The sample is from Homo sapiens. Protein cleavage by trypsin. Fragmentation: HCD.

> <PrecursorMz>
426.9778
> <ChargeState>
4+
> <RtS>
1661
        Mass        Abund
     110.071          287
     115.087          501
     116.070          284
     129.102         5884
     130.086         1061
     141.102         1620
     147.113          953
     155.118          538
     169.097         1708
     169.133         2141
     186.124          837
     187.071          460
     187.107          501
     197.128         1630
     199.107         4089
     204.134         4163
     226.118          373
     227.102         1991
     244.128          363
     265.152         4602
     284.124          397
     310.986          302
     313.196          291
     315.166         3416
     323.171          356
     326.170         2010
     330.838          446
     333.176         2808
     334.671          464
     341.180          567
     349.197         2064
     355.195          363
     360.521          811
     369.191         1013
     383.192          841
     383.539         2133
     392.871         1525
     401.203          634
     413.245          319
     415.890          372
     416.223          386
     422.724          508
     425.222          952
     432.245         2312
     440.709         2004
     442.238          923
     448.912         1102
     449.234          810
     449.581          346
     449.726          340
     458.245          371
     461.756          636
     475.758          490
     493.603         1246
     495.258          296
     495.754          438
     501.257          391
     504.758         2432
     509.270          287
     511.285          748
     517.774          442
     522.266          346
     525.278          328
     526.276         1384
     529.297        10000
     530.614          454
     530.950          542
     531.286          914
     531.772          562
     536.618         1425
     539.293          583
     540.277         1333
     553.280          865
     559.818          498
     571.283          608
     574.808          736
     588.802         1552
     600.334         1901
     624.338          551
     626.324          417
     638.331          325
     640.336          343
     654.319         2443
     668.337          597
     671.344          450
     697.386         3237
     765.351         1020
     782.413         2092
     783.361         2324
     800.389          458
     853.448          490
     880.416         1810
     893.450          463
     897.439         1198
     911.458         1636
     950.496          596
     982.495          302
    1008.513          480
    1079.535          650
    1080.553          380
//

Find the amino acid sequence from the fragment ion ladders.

Precursor (4+) at m/z 426.9778: neutral mass 1703.882 Da.

y-ion series, C-terminus onward, starting at 19.018 (water plus a proton):
y1 147.113: +128.095 = K
y2 204.134: +57.021 = G
y3 333.176: +129.042 = E
y4 432.245: +99.069 = V
y5 529.297: +97.052 = P
y6 600.334: +71.037 = A
y7 697.386: +97.052 = P
What is left from the last y ion to MH+: 1007.50 = residues not identified by this step

From a start of one proton (1.007), the b ions read from the N-terminal end:
b2 227.102: +226.095 = a mass that would fit E + P
b3 284.124: +57.022 = G
b4 383.192: +99.068 = V
b5 539.293: +156.101 = R
b6 668.337: +129.044 = E
b8 880.416: +212.079 = a mass that would fit D + P
b9 1008.513: +128.097 = K

Reading, N- to C-terminus: <gap 226.095>GVRE<gap 212.079>KPAPVEGK (unresolved stretches are given as masses).

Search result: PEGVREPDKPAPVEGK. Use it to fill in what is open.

226.095 Da is PE, whose residues add up to 226.095.
212.079 Da is PD, whose residues add up to 212.080.
Peptide mass: 1703.884 Da (calculated).

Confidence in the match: confident, 99%
Peaks accounted for: 129.102 (y1-H2O); 130.086 (y1-NH3); 141.102 (int. PA-CO); 147.113 (y1); 169.097 (int. PA); 169.133 (int. PV-CO); 186.124 (y2-H2O); 187.071 (int. EG); 187.107 (y2-NH3); 197.128 (int. PV); 199.107 (a2); 204.134 (y2); 227.102 (b2); 244.128 (int. DK); 265.152 (y5++); 284.124 (b3); 313.196 (int. GVR); 315.166 (y3-H2O); 326.170 (int. PVE); 333.176 (y3); 334.671 (b6++); 341.180 (int. PDK); 349.197 (y7++); 355.195 (a4); 369.191 (b10+++); 383.192 (b4); 392.871 (b11+++); 413.245 (y8++); 422.724 (p-NH3++++); 425.222 (b12+++); 432.245 (y4); 440.709 (b8++); 442.238 (int. EGVR); 458.245 (b13+++); 461.756 (y9-H2O++); 493.603 (y14+++); 495.754 (b9-H2O++); 501.257 (b14+++); 504.758 (b9++); 509.270 (int. PDKPA); 511.285 (y5-H2O); 522.266 (b5-NH3); 529.297 (y5); 536.618 (y15+++); 539.293 (b5); 553.280 (b10++); 588.802 (b11++); 600.334 (y6); 640.336 (a6); 668.337 (b6); 697.386 (y7); 880.416 (b8); 1008.513 (b9)